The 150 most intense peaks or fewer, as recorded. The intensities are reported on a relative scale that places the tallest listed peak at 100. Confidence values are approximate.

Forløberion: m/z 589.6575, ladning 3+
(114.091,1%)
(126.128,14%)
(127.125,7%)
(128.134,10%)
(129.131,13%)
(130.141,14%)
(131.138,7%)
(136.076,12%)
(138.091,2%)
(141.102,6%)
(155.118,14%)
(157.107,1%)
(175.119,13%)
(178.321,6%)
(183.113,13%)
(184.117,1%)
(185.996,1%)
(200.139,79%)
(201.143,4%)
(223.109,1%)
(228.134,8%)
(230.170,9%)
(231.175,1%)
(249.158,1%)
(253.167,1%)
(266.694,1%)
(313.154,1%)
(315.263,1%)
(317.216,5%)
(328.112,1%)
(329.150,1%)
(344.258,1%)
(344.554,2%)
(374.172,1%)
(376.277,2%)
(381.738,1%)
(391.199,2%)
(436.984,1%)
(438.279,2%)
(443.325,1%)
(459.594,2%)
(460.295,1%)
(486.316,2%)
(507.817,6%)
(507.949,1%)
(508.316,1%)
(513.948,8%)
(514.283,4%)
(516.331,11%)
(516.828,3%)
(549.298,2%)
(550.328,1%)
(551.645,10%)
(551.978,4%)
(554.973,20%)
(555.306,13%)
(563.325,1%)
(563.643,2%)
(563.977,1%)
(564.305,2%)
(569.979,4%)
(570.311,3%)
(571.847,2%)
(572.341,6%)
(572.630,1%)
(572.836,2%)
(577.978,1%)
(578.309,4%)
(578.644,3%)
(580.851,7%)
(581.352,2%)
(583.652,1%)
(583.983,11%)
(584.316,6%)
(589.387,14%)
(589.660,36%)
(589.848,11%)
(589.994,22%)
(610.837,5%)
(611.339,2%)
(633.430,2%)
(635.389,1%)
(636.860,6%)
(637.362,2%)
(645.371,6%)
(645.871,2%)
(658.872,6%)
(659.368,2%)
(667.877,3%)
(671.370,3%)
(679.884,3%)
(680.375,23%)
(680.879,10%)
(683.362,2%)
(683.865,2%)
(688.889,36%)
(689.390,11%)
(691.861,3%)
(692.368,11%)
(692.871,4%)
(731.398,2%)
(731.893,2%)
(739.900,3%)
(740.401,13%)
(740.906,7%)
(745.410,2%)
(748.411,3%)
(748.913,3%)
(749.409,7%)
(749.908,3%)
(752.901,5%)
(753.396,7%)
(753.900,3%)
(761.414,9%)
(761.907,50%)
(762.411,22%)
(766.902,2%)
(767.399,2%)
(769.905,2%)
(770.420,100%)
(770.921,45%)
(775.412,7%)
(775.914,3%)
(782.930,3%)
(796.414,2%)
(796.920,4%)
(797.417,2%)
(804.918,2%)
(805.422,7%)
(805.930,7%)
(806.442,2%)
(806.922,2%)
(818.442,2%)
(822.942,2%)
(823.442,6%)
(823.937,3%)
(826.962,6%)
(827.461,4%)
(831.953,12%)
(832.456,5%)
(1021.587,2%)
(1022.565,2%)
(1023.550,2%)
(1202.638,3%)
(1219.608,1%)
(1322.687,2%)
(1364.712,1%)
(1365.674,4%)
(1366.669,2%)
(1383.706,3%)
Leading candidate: NIYSEELRETK[+229.1629]R
Posterior probability: 0.99
Competing matches: -
Modified residues: a TMT 6/10/11-plex tag on K11
Elemental formula: C73[13C]4H128N21[15N]O25
Theoretical neutral mass: 1765.9526 Da
Precursor error: -1.1 ppm
Cleavages seen: 10 of 11
From protein: Prelamin-A/C (LMNA, P02545)
Protein positions: 209-220
Precursor neutral mass: 1765.951 Da
Peak annotations: [(126.128, "reporter ion"), (127.125, "reporter ion"), (128.134, "reporter ion"), (129.131, "reporter ion"), (130.141, "reporter ion"), (131.138, "reporter ion"), (136.076, "imm. Y"), (157.107, "y1-H2O+"), (175.119, "y1+"), (200.139, "a2+"), (201.143, "a2+ isotope"), (228.134, "b2+"), (230.170, "whole tag"), (231.175, "whole tag isotope"), (266.694, "y2++"), (317.216, "y3++"), (374.172, "b3-NH3+"), (381.738, "y4++"), (391.199, "b3+"), (459.594, "y9+++"), (507.817, "y6-NH3++"), (508.316, "y6-NH3++ isotope"), (513.948, "y10+++"), (514.283, "y10+++ isotope"), (516.331, "y6++"), (516.828, "y6++ isotope"), (551.645, "y11+++"), (551.978, "y11+++ isotope"), (571.847, "y7-H2O++"), (572.341, "y7-NH3++"), (580.851, "y7++"), (581.352, "y7++ isotope"), (583.652, "parent-H2O+++"), (583.983, "parent-NH3+++"), (584.316, "parent-NH3+++ isotope"), (589.660, "parent+++"), (589.994, "parent+++ isotope"), (633.430, "y3+"), (636.860, "y8-NH3++"), (637.362, "y8-NH3++ isotope"), (645.371, "y8++"), (645.871, "y8++ isotope"), (679.884, "y9-H2O++"), (680.375, "y9-NH3++"), (680.879, "y9-NH3++ isotope"), (688.889, "y9++"), (689.390, "y9++ isotope"), (761.414, "y10-H2O++"), (761.907, "y10-NH3++"), (762.411, "y10-NH3++ isotope"), (770.420, "y10++"), (770.921, "y10++ isotope"), (818.442, "y11-NH3++"), (826.962, "y11++"), (827.461, "y11++ isotope")]

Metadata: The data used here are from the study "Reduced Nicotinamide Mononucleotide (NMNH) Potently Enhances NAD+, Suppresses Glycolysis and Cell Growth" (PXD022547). The sample derives from Homo sapiens. Sample details: material: cultured cells. For digestion, trypsin was used. Instrument: Orbitrap Fusion Lumos (fragmentation by HCD).